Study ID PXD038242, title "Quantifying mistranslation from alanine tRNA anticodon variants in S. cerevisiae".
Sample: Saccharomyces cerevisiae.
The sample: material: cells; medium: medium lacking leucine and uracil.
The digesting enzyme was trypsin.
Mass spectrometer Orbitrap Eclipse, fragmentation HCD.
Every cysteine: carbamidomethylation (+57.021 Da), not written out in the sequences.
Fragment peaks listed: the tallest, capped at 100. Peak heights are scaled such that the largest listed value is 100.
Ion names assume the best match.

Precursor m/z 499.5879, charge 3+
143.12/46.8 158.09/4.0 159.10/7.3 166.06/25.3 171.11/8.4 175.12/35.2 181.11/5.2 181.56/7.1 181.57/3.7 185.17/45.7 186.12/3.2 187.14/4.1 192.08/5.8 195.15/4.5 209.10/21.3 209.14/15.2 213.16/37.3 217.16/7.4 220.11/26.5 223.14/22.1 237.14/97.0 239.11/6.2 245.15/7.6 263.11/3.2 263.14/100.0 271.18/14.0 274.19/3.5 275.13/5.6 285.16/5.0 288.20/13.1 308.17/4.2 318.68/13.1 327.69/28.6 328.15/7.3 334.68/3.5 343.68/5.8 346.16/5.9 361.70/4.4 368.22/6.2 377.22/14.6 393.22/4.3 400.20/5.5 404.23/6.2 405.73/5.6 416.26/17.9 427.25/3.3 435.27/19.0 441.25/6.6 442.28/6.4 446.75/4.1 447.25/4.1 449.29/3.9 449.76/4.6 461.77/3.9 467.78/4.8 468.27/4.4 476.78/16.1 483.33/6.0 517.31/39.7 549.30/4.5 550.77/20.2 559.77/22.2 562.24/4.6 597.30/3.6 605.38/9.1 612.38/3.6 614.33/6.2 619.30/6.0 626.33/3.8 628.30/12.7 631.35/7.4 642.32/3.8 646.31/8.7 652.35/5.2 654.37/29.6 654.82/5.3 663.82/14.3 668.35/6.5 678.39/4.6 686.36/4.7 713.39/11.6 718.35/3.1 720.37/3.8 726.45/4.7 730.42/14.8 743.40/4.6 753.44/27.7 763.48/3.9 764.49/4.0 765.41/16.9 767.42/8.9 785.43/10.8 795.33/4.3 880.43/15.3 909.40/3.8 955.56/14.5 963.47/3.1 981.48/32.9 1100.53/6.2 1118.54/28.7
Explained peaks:
175.12  y_1
288.20  y_2
435.27  y_3
605.38  y_4
765.41  y_5
880.43  y_6
981.48  y_7
1118.54  y_8
559.77  y_8++
628.30  y_9++
663.82  y_10++
171.11  b_2
158.09  y_1-NH3
271.18  y_2-NH3
963.47  y_7-H2O
1100.53  y_8-H2O
550.77  y_8-H2O++
619.30  y_9-H2O++
654.82  y_10-H2O++
143.12  a_2
308.17  VAH internal
346.16  AHH internal
Proposed peptides:
#1 AVAHHTDCK[Acetyl]FIR (0.99)
Formula: C65H101N21O18S; Theoretical neutral mass: 1495.7354 Da; Explained intensity: 27%; Bond coverage: 10 of 11; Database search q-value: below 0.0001; Species: Saccharomyces cerevisiae; Observed mass: 1495.742 Da; Order not fixed by the main ion series: A1-V2